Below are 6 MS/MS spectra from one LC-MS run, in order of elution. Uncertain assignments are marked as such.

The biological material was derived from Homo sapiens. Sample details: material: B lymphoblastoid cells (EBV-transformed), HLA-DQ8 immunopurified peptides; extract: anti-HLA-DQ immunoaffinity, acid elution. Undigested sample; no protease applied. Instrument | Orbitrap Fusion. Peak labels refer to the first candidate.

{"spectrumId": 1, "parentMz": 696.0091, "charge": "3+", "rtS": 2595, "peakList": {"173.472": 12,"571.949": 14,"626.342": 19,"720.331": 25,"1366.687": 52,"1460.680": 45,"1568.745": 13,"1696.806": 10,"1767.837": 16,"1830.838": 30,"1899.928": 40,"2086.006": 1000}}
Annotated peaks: 626.342 [y5], 1366.687 [y12], 1568.745 [y14 +SD], 1830.838 [y16 +FD], 720.331 [b6], 1460.680 [b13], 1696.806 [b15-NH3], 1767.837 [b16-NH3], 2086.006 [precursor]
ID: VRFDSDAASPREEPRAPW
Estimated confidence: 0.60
Runners-up: none of these (0.40)

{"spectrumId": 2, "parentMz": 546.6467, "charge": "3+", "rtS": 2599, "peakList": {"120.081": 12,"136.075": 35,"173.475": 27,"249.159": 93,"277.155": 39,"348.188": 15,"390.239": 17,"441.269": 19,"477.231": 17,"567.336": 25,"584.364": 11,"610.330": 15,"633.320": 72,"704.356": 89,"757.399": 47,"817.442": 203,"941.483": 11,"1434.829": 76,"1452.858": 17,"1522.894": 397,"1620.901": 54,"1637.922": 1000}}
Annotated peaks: 584.364 [y5], 441.269 [y8^2 +PSI], 1522.894 [y14], 610.330 [b6], 757.399 [b7 +F], 941.483 [b9 +PS], 567.336 [y5-NH3], 1434.829 [y13-NH3], 1637.922 [precursor], 120.081 [Imm-F]
ID: DAPRAVFPSIVGRPR
Estimated confidence: 0.90
Runners-up: n/a

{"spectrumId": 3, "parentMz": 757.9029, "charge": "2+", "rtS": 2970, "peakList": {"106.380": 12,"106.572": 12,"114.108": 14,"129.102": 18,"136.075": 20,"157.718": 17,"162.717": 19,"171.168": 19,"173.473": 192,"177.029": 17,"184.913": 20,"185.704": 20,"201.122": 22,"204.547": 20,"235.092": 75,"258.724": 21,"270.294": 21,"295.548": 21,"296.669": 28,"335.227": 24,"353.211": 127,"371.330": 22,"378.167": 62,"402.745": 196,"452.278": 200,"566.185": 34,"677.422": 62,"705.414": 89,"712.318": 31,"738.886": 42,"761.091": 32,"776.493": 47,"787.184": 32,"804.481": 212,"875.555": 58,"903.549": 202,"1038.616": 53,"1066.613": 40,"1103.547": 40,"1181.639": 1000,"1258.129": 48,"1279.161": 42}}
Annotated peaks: 235.092 [y2 +TD], 705.414 [b7], 353.211 [b7^2], 804.481 [b8 +V], 402.745 [b8^2], 903.549 [b9 +V], 452.278 [b9^2], 1066.613 [b10 +Y], 1181.639 [b11 +D], 677.422 [a7], 875.555 [a9], 1038.616 [a10], 201.122 [internal-VT], 378.167 [internal-VYD], 136.075 [Imm-Y]
ID: RGAHGIIVVYDVTD
Estimated confidence: 0.90
Runners-up: n/a

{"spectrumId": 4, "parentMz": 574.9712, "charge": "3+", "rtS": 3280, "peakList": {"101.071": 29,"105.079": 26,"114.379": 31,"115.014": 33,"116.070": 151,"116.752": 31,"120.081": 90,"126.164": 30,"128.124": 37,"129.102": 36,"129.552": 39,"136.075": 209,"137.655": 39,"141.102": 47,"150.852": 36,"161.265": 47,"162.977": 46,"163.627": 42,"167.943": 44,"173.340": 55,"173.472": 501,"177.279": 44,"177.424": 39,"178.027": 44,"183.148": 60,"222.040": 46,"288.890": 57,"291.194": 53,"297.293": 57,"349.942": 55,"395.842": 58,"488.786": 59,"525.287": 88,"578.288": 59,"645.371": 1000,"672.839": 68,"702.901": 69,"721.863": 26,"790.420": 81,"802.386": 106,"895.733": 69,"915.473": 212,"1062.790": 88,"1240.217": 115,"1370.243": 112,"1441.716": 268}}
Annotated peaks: 116.070 [y1 +P], 645.371 [y5], 672.839 [y11^2], 1441.716 [y12 +P], 802.386 [b8], 915.473 [b9 +L], 141.102 [a2], 136.075 [Imm-Y]
ID: APIPHDGNLYPRLYP
Estimated confidence: 0.90
Runners-up: n/a

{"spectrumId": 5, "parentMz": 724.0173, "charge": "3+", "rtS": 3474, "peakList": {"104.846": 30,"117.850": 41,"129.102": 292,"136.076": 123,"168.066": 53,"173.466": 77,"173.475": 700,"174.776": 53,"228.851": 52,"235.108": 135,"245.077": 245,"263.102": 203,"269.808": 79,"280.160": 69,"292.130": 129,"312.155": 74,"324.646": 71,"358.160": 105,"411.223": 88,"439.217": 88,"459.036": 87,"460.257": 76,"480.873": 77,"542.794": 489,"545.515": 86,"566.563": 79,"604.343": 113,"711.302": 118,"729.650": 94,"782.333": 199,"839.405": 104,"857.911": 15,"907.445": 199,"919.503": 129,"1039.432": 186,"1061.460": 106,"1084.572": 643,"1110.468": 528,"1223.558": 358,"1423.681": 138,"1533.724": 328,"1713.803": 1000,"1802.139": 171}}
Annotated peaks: 711.302 [y5], 782.333 [y6 +A], 1039.432 [y8 +EQ], 1110.468 [y9 +A], 1223.558 [y10 +L], 1713.803 [y14], 245.077 [b2 +ED], 358.160 [b3 +L], 1533.724 [y13-NH3], 439.217 [b4-H2O], 292.130 [internal-YQ], 136.076 [Imm-Y]
ID: EDLVYQAKLAEQAERYDE
Estimated confidence: 0.90
Runners-up: n/a

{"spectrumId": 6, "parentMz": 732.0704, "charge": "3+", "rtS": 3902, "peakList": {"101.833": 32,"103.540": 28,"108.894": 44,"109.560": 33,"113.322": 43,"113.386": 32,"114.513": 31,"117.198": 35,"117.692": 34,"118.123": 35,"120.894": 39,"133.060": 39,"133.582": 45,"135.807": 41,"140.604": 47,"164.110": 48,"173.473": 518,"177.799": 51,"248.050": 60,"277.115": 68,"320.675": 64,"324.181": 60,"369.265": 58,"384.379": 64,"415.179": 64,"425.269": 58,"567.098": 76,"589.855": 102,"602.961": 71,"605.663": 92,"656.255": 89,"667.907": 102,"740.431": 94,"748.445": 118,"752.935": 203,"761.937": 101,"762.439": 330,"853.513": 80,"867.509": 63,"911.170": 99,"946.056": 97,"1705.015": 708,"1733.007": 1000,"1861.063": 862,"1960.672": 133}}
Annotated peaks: 133.060 [y1 +N], 277.115 [y3 +GS], 589.855 [b10^2], 667.907 [b12^2 +GV], 761.937 [b14^2 +ST], 1733.007 [b16 +PL], 1861.063 [b17 +Q], 752.935 [b14-H2O^2], 1705.015 [a16]
ID: RDLSRLPQLVGVSTPLQGGSN
Estimated confidence: 0.90
Runners-up: n/a